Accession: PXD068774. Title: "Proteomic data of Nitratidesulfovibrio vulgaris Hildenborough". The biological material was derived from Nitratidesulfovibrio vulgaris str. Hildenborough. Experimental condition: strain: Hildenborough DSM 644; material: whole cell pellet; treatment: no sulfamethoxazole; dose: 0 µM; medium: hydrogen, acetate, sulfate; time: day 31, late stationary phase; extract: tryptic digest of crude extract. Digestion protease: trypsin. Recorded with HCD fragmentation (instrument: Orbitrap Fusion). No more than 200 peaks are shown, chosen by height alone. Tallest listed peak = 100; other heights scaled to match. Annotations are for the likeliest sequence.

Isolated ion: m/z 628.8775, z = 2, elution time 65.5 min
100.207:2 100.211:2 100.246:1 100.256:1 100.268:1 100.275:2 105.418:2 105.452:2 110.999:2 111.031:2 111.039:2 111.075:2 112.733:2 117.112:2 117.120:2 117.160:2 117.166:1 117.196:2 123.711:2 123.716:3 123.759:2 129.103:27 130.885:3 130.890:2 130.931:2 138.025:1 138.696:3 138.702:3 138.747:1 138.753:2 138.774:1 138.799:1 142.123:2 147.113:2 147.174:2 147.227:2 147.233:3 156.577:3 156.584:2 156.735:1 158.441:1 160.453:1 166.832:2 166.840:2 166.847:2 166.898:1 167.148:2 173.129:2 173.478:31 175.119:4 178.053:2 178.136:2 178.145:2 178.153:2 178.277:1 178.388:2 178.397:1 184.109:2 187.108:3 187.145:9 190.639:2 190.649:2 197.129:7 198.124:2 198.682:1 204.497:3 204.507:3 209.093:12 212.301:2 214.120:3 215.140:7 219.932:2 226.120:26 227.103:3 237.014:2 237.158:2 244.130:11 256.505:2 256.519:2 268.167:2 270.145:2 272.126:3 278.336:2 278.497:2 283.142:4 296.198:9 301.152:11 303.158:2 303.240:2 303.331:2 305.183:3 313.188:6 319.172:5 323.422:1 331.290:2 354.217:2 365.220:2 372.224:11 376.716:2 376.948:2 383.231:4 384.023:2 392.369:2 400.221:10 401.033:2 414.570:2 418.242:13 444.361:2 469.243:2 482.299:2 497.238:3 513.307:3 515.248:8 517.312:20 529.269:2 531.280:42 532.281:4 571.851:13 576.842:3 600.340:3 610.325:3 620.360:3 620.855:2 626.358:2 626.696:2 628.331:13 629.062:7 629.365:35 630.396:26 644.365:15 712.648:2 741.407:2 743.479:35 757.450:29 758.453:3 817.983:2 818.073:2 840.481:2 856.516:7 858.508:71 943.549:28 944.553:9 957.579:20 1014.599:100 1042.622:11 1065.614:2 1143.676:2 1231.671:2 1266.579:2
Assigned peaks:
- y(1)-H2O, 129.103
- y(1), 147.113
- a(2), 187.145
- b(2)-H2O, 197.129
- b(2), 215.140
- b(3)-H2O, 296.198
- y(3), 305.183
- b(4)-H2O, 383.231
- b(5)-H2O, 482.299
- y(5), 531.280
- y(5) M+1, 532.281
- prec-NH3++, 620.360
- y(6)-H2O, 626.358
- y(6), 644.365
- y(7), 757.450
- y(7) M+1, 758.453
- y(8), 856.516
- y(9), 943.549
- y(9) M+1, 944.553
- y(10), 1042.622
- y(11), 1143.676
Peptide matches: {"LTVSVLLPEGTK": "near certain, 99%"}
Explained intensity: 24%
Bond coverage: 9 of 11
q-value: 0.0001
Source protein: Peptidase, M16 family (DVU_1430, Q72C54)
Protein positions: 427-438
Neutral mass: 1255.740 Da
Order not fixed by the main ion series: P8-E9, G10-T11
Likely also present: DKGVDLIVVGSR, charge 2, m/z 629.36; its peaks: y(1) 175.119, b(2) 244.130, b(3) 301.152, y(3) 319.172, b(4) 400.221, y(4) 418.242, b(5) 515.248, y(5) 517.312, b(6) 628.331, y(6) 630.396, y(7) 743.479, b(8) 840.481, y(8) 858.508, y(9) 957.579, y(10) 1014.599